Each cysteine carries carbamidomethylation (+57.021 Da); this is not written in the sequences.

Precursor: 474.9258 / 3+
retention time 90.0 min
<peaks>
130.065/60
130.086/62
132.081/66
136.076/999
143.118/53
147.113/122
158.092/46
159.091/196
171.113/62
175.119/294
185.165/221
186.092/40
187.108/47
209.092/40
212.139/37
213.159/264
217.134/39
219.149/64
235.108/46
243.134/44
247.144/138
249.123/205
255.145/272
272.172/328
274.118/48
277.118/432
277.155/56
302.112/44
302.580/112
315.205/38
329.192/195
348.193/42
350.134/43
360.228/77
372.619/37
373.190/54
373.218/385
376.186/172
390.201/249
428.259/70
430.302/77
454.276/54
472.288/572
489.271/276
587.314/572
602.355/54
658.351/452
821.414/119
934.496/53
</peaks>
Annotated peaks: 136.076: imm. Y | 158.092: y1-NH3+ | 175.119: y1+ | 185.165: a2+ | 213.159: b2+ | 219.149: int VF-CO | 235.108: int YA | 243.134: int EL | 247.144: int VF | 249.123: int FE-CO | 255.145: y2-NH3+ | 272.172: y2+ | 277.118: int FE | 277.155: int LY | 348.193: int LYA | 350.134: int YAD | 360.228: b3+ | 373.218: y3+ | 376.186: int VFE | 390.201: int FEL | 454.276: y4-H2O+ | 472.288: y4+ | 489.271: b4+ | 587.314: y5+ | 602.355: b5+ | 658.351: y6+ | 821.414: y7+ | 934.496: y8+
Proposed sequence: IVFELYADVTPR
How sure: secure
Alternatives: nothing close
Mods: none; Molecular formula: C67H103N15O19; Calculated mass: 1421.7555 Da; Precursor mass error: +0.1 ppm; Share of listed intensity explained: 81%; Observed mass: 1421.756 Da; Order taken from the database: I1-V2

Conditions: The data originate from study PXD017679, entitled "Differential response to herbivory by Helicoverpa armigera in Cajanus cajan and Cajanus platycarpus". Sample origin: Cajanus cajan. Conditions of this sample: material: leaf. Enzyme: trypsin. Measured on Q Exactive HF.